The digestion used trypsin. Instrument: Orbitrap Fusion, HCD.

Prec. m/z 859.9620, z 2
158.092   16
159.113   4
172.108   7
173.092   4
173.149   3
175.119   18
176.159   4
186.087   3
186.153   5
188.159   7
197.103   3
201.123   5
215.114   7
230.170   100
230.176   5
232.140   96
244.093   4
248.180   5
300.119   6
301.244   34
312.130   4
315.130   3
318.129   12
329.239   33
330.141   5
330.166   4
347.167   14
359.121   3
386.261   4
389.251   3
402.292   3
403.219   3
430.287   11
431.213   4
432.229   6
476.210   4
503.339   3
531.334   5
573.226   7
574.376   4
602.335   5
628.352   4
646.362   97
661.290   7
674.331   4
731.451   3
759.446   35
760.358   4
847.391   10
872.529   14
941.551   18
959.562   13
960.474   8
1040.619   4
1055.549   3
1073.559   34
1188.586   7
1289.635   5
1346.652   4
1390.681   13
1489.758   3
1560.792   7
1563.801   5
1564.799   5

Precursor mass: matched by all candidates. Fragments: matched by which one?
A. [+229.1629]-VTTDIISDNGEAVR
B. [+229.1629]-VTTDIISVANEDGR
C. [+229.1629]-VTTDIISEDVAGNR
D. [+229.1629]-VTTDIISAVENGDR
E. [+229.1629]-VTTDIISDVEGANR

B; [+229.1629]-VTTDIISVANEDGR. The counts of b and y ions that match are 15 for A, 19 for B, 15 for C, 16 for D and 15 for E.

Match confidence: 0.99
Matched peaks: 158.092: y1-17, 175.119: y1, 186.087: int. AN, 201.123: int. IS, 215.114: y2-17, 230.170: intact tag, 232.140: y2, 244.093: int. NE, 300.119: int. TTD-18, 301.244: a1, 315.130: int. ANE, 318.129: int. TTD, 329.239: b1, 330.141: y3-17, 330.166: int. TDI, 347.167: y3, 359.121: int. NED, 402.292: a2, 430.287: b2, 431.213: int. TTDI, 476.210: y4, 503.339: a3, 531.334: b3, 573.226: y5-17, 628.352: b4-18, 646.362: b4, 661.290: y6, 731.451: a5, 759.446: b5, 760.358: y7, 847.391: y8, 872.529: b6, 941.551: b7-18, 959.562: b7, 960.474: y9, 1040.619: b8-18, 1055.549: y10-18, 1073.559: y10, 1188.586: y11, 1289.635: y12, 1390.681: y13